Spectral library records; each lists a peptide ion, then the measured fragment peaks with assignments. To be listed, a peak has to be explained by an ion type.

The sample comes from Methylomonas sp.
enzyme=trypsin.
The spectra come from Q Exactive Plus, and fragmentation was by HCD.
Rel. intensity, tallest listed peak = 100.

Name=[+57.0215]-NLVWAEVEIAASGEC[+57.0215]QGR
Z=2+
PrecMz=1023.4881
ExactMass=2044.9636
144.077 9 "a1"
159.092 5 "W immonium"
172.072 11 "b1"
175.119 12 "y1"
232.140 5 "y2"
257.161 71 "a2"
268.130 8 "b2-17"
285.156 100 "b2"
367.198 11 "b3-17"
384.224 52 "b3"
387.165 8 "internal WAE"
486.235 7 "internal VWAE"
520.230 10 "y4"
570.304 19 "b4"
641.343 16 "b5"
706.293 16 "y6"
770.379 13 "b6"
793.325 23 "y7"
864.363 28 "y8"
869.455 4 "b7"
935.400 34 "y9"
998.492 4 "b8"
1048.486 19 "y10"
1177.528 22 "y11"
1276.594 15 "y12"
1405.641 16 "y13"
1476.675 21 "y14"
1662.758 28 "y15"
1761.824 7 "y16"
Chance of being right: 90%